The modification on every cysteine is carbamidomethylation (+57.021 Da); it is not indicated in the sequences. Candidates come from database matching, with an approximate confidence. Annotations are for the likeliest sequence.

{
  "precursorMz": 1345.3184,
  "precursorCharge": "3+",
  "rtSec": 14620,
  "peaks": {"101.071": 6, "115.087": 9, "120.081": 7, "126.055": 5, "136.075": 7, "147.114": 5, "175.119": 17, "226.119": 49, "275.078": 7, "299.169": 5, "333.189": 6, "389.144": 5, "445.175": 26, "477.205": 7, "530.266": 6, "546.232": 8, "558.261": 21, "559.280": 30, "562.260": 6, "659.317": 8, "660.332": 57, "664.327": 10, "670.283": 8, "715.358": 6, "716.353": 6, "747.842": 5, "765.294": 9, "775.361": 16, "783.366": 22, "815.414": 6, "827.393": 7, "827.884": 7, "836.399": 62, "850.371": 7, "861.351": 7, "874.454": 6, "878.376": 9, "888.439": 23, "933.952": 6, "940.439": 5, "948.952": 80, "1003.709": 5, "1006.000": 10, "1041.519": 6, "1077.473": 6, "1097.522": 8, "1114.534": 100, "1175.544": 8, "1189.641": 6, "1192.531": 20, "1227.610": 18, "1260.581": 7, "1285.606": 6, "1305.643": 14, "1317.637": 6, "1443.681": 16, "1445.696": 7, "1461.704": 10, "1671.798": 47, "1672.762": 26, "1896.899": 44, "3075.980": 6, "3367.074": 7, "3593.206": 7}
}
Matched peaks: 1114.53 = y10 | 948.95 = y17(2+) | 836.40 = y15(2+) | 660.33 = y6 | 226.12 = int(PQ) | 1671.80 = y15 | 1896.90 = y17 | 559.28 = y5 | 445.18 = int(PMTD) | 888.44 = y8 | 558.26 = int(PMTDL) | 1192.53 = b10 | 1227.61 = y11 | 175.12 = y1 | 775.36 = y7 | 1443.68 = y13 | 1305.64 = b11 | 1461.70 = b13 | 878.38 = b7 | 765.29 = b6 | 1097.52 = y10-NH3 | 670.28 = int(PQPMTD) | 275.08 = b2 | 136.08 = immonium Y | 477.21 = int(QNYA) | 827.39 = y15-H2O(2+) | 120.08 = immonium F | 861.35 = b7-NH3 | 827.88 = y15-NH3(2+) | 333.19 = y3 | 101.07 = immonium Q | 940.44 = y17-NH3(2+)
Top candidate: NCTQNFLSQVLGVQNYASIPQPMTDLPELDTPESAR
Est. probability: 0.90
Could also be: none
PTMs: only the fixed ones
Chemical formula: C173H273N47O60S2
Monoisotopic mass: 4032.9197 Da
Share of listed intensity explained: 76%
Bond coverage: 17 of 35
Source protein: Protein transport protein Sec24A (SEC24A, O95486)
Protein's organism: Homo sapiens

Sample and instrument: The sample was taken from Homo sapiens. Recorded for this sample: material: cell line; strain: SKOV3IP1. The proteins underwent trypsin digestion. Acquired with HCD fragmentation.